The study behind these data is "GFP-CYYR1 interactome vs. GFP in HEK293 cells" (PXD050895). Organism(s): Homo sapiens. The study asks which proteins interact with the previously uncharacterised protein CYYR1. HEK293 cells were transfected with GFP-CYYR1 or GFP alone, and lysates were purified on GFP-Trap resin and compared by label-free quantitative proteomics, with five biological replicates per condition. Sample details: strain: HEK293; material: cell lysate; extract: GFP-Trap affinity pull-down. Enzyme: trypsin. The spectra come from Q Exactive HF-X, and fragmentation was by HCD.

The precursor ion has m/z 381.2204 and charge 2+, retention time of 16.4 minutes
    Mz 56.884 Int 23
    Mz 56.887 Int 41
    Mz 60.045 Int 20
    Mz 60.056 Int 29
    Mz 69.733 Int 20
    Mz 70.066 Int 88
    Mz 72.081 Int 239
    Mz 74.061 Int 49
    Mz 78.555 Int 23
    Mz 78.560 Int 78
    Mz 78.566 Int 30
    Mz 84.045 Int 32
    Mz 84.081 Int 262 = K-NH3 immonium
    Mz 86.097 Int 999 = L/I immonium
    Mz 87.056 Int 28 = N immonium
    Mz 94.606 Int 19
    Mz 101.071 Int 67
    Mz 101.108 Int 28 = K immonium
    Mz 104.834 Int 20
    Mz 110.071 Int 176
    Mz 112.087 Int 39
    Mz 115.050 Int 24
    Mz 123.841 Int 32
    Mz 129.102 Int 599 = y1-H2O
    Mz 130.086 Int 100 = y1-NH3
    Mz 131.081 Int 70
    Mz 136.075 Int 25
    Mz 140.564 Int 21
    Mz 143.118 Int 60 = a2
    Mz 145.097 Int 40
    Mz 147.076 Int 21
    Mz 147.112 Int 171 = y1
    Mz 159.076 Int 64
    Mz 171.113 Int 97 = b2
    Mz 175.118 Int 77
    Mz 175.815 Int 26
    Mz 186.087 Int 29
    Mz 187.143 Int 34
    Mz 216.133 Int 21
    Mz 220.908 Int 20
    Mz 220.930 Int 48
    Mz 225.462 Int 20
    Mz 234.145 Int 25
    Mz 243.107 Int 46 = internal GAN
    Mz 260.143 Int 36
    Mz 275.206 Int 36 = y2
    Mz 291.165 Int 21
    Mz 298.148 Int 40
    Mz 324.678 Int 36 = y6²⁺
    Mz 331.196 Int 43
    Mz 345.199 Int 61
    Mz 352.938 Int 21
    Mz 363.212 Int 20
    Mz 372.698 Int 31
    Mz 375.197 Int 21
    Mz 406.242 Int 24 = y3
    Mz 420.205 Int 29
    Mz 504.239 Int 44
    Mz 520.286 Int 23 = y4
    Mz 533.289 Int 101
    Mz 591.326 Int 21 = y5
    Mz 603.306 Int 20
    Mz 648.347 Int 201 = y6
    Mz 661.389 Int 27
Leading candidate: LGANMKK, probability 99%
Chemical formula: C32H60N10O9S | Share of listed intensity explained: 56% | Bonds covered: 6 of 6